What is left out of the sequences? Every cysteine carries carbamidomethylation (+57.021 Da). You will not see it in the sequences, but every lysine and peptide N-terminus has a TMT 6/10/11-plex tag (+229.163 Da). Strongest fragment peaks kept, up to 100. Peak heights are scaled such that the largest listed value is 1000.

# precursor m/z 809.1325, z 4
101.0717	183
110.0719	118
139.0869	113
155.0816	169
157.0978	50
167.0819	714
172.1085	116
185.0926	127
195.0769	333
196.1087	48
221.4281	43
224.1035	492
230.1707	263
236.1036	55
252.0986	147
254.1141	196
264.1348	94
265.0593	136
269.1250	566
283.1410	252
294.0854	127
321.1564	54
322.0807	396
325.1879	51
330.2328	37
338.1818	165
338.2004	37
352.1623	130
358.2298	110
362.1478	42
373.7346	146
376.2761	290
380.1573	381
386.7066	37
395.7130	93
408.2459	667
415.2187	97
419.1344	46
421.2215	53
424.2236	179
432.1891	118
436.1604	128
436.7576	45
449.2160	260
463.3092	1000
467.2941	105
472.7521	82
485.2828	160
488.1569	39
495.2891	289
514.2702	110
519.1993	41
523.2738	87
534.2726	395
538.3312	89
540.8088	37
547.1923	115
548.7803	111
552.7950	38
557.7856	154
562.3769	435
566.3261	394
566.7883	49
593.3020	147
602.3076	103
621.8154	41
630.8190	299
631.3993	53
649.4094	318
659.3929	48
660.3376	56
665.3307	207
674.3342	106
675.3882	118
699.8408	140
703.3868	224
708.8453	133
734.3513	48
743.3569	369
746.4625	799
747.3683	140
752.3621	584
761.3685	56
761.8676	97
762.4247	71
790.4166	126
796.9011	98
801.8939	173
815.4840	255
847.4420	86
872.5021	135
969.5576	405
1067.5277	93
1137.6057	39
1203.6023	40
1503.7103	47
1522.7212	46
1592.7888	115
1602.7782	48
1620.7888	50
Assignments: 376.2761 (y1); 463.3092 (y2); 562.3769 (y3); 649.4094 (y4); 746.4625 (y5); 373.7346 (y5^2); 1067.5277 (y8); 534.2726 (y8^2); 358.2298 (b2); 495.2891 (b3); 566.3261 (b4); 703.3868 (b5); 790.4166 (b6); 395.7130 (b6^2); 847.4420 (b7); 424.2236 (b7^2); 472.7521 (b8^2); 523.2738 (b9^2); 566.7883 (b10^2); 1203.6023 (b11); 602.3076 (b11^2); 630.8190 (b12^2); 674.3342 (b13^2); 631.3993 (y4-H2O); 815.4840 (y6-H3PO4); 408.2459 (y6-H3PO4^2); 872.5021 (y7-H3PO4); 436.7576 (y7-H3PO4^2); 969.5576 (y8-H3PO4); 485.2828 (y8-H3PO4^2); 386.7066 (b6-H2O^2); 415.2187 (b7-H2O^2); 514.2702 (b9-H2O^2); 557.7856 (b10-H2O^2); 593.3020 (b11-H2O^2); 621.8154 (b12-H2O^2); 665.3307 (b13-H2O^2); 708.8453 (b14-H3PO4^2); 1503.7103 (b15-H3PO4); 752.3621 (b15-H3PO4^2); 1602.7782 (b16-H3PO4); 801.8939 (b16-H3PO4^2); 330.2328 (a2); 467.2941 (a3); 538.3312 (a4); 675.3882 (a5); 762.4247 (a6); 155.0816 (internal GP); 157.0978 (internal PS-CO); 167.0819 (internal PS-H2O); 185.0926 (internal PS); 265.0593 (internal S(+79.97)P); 283.1410 (internal PGQ); 322.0807 (internal PGS(+79.97)); 419.1344 (internal PGS(+79.97)P); 101.0717 (Q immonium); 110.0719 (H immonium); 230.1707 (cleaved tag)
Candidate: GAHAHSGPTSAGSS(+79.97)SVPSPGQPGS(+79.97)PSVSK (0.50) / GAHAHSGPTSAGS(+79.97)SSVPSPGQPGS(+79.97)PSVSK (0.30) / GAHAHSGPTSAGSSS(+79.97)VPSPGQPGS(+79.97)PSVSK (0.05)
Protein's organism: Mus musculus

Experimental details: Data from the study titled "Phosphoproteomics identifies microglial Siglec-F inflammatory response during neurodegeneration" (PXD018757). Sample from Mus musculus. Cleaved with trypsin. MS2 fragmentation method: HCD.